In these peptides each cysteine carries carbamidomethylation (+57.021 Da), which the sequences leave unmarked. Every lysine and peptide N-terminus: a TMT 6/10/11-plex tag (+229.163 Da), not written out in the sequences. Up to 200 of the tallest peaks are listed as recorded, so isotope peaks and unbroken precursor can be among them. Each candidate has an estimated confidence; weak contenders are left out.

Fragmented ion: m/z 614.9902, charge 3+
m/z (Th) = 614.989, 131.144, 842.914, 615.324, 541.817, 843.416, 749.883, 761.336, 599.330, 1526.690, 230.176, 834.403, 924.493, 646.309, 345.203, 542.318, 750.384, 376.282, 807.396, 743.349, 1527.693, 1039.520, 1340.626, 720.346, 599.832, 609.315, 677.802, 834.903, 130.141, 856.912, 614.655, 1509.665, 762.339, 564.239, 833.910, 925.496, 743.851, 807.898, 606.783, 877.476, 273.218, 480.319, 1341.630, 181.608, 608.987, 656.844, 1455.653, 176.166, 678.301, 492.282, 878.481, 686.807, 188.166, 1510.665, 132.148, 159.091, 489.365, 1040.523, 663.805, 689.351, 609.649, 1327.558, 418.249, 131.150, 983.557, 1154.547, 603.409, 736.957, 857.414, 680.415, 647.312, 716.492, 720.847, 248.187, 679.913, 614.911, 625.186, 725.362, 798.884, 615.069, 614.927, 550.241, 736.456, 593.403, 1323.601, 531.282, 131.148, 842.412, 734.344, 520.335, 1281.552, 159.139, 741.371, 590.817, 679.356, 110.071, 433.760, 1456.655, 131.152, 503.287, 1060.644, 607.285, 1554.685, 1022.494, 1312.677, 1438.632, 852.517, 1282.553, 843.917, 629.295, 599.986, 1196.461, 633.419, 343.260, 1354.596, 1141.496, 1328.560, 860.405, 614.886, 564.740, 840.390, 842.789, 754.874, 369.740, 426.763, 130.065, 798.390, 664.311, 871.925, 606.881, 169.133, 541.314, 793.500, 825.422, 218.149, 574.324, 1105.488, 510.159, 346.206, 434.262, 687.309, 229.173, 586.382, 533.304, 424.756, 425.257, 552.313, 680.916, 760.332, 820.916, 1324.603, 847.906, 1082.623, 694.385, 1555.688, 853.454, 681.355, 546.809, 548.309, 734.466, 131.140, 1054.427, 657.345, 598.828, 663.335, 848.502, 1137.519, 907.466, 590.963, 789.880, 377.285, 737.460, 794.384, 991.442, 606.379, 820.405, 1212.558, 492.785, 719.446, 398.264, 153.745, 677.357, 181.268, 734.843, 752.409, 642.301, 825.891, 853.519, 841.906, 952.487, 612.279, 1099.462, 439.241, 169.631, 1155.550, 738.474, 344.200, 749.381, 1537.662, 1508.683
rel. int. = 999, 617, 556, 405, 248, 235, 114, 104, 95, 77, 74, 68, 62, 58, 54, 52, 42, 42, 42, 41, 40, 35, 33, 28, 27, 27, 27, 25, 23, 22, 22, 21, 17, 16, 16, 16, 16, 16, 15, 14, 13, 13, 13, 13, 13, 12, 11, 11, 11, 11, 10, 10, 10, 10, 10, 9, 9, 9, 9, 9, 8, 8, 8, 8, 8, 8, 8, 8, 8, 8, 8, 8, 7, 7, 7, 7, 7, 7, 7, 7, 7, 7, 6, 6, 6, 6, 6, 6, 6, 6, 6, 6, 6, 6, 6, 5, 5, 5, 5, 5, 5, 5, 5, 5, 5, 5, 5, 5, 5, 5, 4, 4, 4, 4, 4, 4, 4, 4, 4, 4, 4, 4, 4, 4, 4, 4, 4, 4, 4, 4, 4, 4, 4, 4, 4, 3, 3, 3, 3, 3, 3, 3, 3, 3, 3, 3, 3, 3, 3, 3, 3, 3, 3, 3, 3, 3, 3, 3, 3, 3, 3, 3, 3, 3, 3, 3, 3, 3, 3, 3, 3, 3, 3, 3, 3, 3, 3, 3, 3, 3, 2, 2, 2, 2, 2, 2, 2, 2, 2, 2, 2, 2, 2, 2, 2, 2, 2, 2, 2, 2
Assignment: unknown
Measured neutral mass: 1841.949 Da

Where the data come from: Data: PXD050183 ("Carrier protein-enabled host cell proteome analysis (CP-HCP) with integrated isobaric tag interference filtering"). Organism of origin: Escherichia coli. The sample: strain: DH5-alpha; material: cell lysate digest; medium: LB broth. Proteolytic enzyme: trypsin. Mass spectrometer: Orbitrap Fusion. Fragmentation method: HCD.